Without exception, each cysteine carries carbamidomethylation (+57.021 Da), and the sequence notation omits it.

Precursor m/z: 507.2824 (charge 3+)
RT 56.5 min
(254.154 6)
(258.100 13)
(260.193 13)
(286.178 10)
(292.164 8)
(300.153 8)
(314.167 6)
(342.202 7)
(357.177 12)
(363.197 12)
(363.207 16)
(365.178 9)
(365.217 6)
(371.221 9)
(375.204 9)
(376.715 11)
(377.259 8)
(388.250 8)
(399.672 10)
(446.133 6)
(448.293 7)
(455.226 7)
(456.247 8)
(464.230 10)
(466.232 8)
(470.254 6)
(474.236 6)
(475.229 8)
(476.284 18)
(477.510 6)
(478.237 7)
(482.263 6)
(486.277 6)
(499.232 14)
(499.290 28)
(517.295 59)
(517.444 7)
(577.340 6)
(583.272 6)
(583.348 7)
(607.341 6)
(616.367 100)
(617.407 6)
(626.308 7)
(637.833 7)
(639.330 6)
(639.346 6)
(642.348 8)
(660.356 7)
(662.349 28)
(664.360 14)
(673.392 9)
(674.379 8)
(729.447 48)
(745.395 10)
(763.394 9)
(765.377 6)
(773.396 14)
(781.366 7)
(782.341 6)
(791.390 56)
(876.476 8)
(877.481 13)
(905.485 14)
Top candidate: KYALEGELVEQIK, almost certain, 99%
Modified residues: none
Molecular formula: C69H114N16O22
Error: -2.6 ppm
Bond coverage: 9 of 12
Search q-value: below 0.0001
Residues whose order the peaks leave open: K1-Y2, E5-G6, I12-K13
Peak assignments:
(254.154 6) [n/a]
(258.100 13) [n/a]
(260.193 13) [y2]
(286.178 10) [n/a]
(292.164 8) [b2]
(300.153 8) [int(LEG)]
(314.167 6) [int(ALE)]
(342.202 7) [int(ELV)]
(357.177 12) [int(VEQ)]
(363.197 12) [b3]
(363.207 16) [n/a]
(365.178 9) [n/a]
(365.217 6) [n/a]
(371.221 9) [y3-NH3]
(375.204 9) [n/a]
(376.715 11) [n/a]
(377.259 8) [n/a]
(388.250 8) [y3]
(399.672 10) [n/a]
(446.133 6) [n/a]
(448.293 7) [a4]
(455.226 7) [n/a]
(456.247 8) [n/a]
(464.230 10) [n/a]
(466.232 8) [n/a]
(470.254 6) [n/a]
(474.236 6) [n/a]
(475.229 8) [n/a]
(476.284 18) [b4]
(477.510 6) [n/a]
(478.237 7) [n/a]
(482.263 6) [n/a]
(486.277 6) [n/a]
(499.232 14) [n/a]
(499.290 28) [y4-H2O]
(517.295 59) [y4]
(517.444 7) [n/a]
(577.340 6) [n/a]
(583.272 6) [n/a]
(583.348 7) [n/a]
(607.341 6) [n/a]
(616.367 100) [y5]
(617.407 6) [n/a]
(626.308 7) [n/a]
(637.833 7) [n/a]
(639.330 6) [n/a]
(639.346 6) [n/a]
(642.348 8) [n/a]
(660.356 7) [n/a]
(662.349 28) [b6]
(664.360 14) [n/a]
(673.392 9) [n/a]
(674.379 8) [n/a]
(729.447 48) [y6]
(745.395 10) [n/a]
(763.394 9) [a7]
(765.377 6) [n/a]
(773.396 14) [n/a]
(781.366 7) [n/a]
(782.341 6) [n/a]
(791.390 56) [b7]
(876.476 8) [n/a]
(877.481 13) [n/a]
(905.485 14) [n/a]

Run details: Species of origin: Flavobacterium johnsoniae. Recorded for this sample: medium: CYE medium. Protease: trypsin. Acquisition instrument: timsTOF Pro.